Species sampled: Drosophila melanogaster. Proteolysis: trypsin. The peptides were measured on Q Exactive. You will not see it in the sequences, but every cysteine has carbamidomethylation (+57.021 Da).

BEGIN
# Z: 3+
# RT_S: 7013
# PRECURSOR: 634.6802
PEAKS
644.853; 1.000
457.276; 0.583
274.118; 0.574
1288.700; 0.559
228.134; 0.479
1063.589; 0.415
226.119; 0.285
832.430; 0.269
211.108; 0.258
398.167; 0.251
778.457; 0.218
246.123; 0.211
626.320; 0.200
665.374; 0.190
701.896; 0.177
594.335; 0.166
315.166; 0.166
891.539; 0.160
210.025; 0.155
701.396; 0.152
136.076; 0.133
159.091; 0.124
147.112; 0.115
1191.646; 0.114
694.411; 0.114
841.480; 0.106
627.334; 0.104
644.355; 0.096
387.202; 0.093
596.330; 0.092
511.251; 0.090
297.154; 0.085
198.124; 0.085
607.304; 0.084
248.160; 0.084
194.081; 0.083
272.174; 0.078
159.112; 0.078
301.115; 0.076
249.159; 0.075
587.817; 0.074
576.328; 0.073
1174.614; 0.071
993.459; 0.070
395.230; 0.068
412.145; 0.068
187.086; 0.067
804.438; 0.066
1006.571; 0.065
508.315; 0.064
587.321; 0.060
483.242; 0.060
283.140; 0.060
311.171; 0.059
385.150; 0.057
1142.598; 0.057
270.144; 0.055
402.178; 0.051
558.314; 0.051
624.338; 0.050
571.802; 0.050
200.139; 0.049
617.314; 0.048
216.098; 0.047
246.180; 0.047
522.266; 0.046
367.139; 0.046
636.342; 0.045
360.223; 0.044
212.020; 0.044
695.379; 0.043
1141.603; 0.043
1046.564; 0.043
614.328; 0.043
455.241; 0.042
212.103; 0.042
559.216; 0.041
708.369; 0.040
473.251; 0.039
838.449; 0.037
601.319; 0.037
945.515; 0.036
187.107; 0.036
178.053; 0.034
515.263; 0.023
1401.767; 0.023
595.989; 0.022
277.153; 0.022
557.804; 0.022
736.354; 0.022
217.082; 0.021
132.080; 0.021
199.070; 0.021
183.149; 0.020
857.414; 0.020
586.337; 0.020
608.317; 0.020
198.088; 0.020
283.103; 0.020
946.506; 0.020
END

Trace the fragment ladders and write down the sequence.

The precursor ion at m/z 634.6802 carries charge 3+, so its neutral mass is 1901.019 Da.

Here is the y series, read from the C-terminus and starting from water plus a proton (19.018):
y1 147.112: +128.094 = K
y2 246.180: +99.068 = V
y3 360.223: +114.043 = N
y4 457.276: +97.053 = P
y5 594.335: +137.059 = H
y6 665.374: +71.039 = A
y7 778.457: +113.083 = L/I
y8 891.539: +113.082 = L/I
y9 1006.571: +115.032 = D
y10 1063.589: +57.018 = G
y11 1191.646: +128.057 = Q
y12 1288.700: +97.054 = P
Whole peptide (MH+) minus the last y ion: 613.33 = an unresolved gap

b series | from N-terminus | start H+ (1.007):
b2 228.134: +227.127 = a gap that fits A + R, or L/I + N, or Q + V (order open)
b3 315.166: +87.032 = S
b5 614.328: +299.162 = a gap that fits L/I + W (order open)

Together the steps give [gap 227.127]S[gap 299.162]PQGDLLAHPNVK, with each open stretch written as its mass. Mass does not tell L from I, so L stands for either.

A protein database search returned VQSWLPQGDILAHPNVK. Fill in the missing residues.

Gap 227.127 -> VQ (227.127)
Gap 299.162 -> WL (299.163)
Its calculated mass is 1901.016 Da, and the precursor gives 1901.019.

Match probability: 0.99
Peak annotations: 644.853 is y12++; 457.276 is y4+; 274.118 is int. SW; 1288.700 is y12+; 228.134 is b2+; 1063.589 is y10+; 226.119 is int. PQ; 211.108 is b2-NH3+; 398.167 is int. PQGD; 778.457 is y7+; 246.123 is int. SW-CO; 665.374 is y6+; 701.896 is y13++ isotope; 594.335 is y5+; 315.166 is b3+; 891.539 is y8+; 701.396 is y13++; 159.091 is imm W; 147.112 is y1+; 1191.646 is y11+; 387.202 is int. SWL; 596.330 is y11++; 511.251 is int. PQGDI; 297.154 is b3-H2O+; 198.124 is int. PQ-CO; 301.115 is int. QGD; 587.817 is y11-NH3++; 1174.614 is y11-NH3+; 1006.571 is y9+; 587.321 is y11-H2O++; 283.140 is int. PQG; 311.171 is int. PNV; 402.178 is int. QSW; 624.338 is int. PQGDIL; 200.139 is a2+; 216.098 is int. QS; 246.180 is y2+; 636.342 is y12-NH3++; 360.223 is y3+; 1046.564 is y10-NH3+; 614.328 is b5+; 212.103 is int. PN; 515.263 is int. QSWL; 586.337 is a5+; 198.088 is int. QS-H2O